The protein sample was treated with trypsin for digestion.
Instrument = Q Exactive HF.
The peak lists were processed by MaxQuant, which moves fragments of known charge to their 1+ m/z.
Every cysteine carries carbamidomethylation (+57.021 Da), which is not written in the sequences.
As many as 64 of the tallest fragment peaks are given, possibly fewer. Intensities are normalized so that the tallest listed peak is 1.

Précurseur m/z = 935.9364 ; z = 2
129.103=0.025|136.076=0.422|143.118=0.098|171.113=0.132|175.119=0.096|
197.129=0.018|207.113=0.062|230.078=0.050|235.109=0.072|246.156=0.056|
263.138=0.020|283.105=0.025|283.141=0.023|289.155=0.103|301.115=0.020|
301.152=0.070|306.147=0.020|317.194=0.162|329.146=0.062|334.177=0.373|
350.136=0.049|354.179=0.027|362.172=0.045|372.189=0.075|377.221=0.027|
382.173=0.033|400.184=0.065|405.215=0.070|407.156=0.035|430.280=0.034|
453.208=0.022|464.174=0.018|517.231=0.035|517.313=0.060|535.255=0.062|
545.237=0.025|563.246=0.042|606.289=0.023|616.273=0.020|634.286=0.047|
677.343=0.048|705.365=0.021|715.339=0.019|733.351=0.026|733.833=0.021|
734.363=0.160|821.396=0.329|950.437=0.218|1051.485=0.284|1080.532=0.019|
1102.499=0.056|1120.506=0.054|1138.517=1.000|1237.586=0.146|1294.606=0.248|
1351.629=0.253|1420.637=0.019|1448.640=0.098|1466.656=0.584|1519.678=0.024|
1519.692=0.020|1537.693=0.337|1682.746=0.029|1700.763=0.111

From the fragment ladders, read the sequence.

The precursor sits at m/z 935.9364 with charge 2+, so the neutral mass is 1869.858 Da.

We read the y series from the C-terminus, starting from water plus a proton (19.018):
y1 175.119: +156.101 = R
y2 246.156: +71.037 = A
y3 317.194: +71.038 = A
y4 430.280: +113.086 = L/I
y5 517.313: +87.033 = S
y6 677.343: +160.030 = C(+57.02)
y7 734.363: +57.020 = G
y8 821.396: +87.033 = S
y9 950.437: +129.041 = E
y10 1051.485: +101.048 = T
y11 1138.517: +87.032 = S
y12 1237.586: +99.069 = V
y13 1294.606: +57.020 = G
y14 1351.629: +57.023 = G
y15 1466.656: +115.027 = a gap consistent with D
y16 1537.693: +71.037 = A
y17 1700.763: +163.070 = Y
Mass difference, last y ion to MH+: 170.10 = a gap that may be A + V, or G + L/I (this step gives no order)

From a start of one proton (1.007), the b ions read from the N-terminal end:
b2 171.113: +170.106 = a gap that may be A + V, or G + L/I (this step gives no order)
b3 334.177: +163.064 = Y
b4 405.215: +71.038 = A
b(n) 634.286: +229.071 = a gap that may be D + N (this step gives no order)
b(n) 733.351: +99.065 = V

From these steps alone: [gap 170.106]YA[gap 115.027]GGVSTESGCSLAAR. L stands for leucine or isoleucine, which have the same mass.

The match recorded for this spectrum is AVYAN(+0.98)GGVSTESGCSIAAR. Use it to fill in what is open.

The gap of 170.106 is AV, calculated 170.106.
The gap of 115.027 is N(+0.98), calculated 115.027.
The peptide's calculated mass is 1869.853 Da.

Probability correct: 0.99
Fragment matches:
mz,ion
136.076,imm(Y)
143.118,a2
171.113,b2
175.119,y1
207.113,int YA-CO
230.078,int N(+0.98)GG
235.109,int YA
246.156,y2
263.138,int VY
301.115,int AN(+0.98)GG
301.152,int GGVS
317.194,y3
329.146,int N(+0.98)GGV
334.177,b3
350.136,int YAN(+0.98)
377.221,a4
405.215,b4
407.156,int YAN(+0.98)G
430.280,y4
517.313,y5
606.289,a7
616.273,b7-H2O
634.286,b7
677.343,y6
715.339,b8-H2O
733.351,b8
733.833,y15 2+
734.363,y7
821.396,y8
950.437,y9
1051.485,y10
1120.506,y11-H2O
1138.517,y11
1237.586,y12
1294.606,y13
1351.629,y14
1448.640,y15-H2O
1466.656,y15
1519.678,y16-H2O
1537.693,y16
1682.746,y17-H2O
1700.763,y17